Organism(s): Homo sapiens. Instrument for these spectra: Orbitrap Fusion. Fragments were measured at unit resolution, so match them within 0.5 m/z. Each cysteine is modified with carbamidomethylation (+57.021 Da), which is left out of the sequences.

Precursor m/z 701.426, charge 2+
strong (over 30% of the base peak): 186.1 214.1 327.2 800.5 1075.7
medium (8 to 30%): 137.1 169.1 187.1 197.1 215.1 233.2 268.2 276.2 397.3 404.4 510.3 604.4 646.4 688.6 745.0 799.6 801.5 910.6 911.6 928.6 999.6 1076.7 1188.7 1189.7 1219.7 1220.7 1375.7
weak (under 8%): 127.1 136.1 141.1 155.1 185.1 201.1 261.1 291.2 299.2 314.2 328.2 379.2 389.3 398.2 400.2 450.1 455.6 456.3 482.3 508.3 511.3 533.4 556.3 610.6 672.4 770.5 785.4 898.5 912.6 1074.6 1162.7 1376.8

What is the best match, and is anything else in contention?
NVIFQPVAELK(+8)K(+8)
Assignment confidence: almost certain, 99%

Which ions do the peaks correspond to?
mz,ion
155.1,y1+
291.2,y2+
404.4,y3+
533.4,y4+
604.4,y5+
800.5,y7+
928.6,y8+
1075.7,y9+
1188.7,y10+
214.1,b2+
327.2,b3+
137.1,y1-H2O+
910.6,y8-H2O+
911.6,y8-NH3+
197.1,b2-NH3+
456.3,b4-H2O+
186.1,a2+
299.2,a3+
770.5,a7+
801.5,y7+ 13C
912.6,y8-NH3+ 13C
1076.7,y9+ 13C
1189.7,y10+ 13C

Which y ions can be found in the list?
y1, y2, y3, y4, y5, y7, y8, y9 and y10.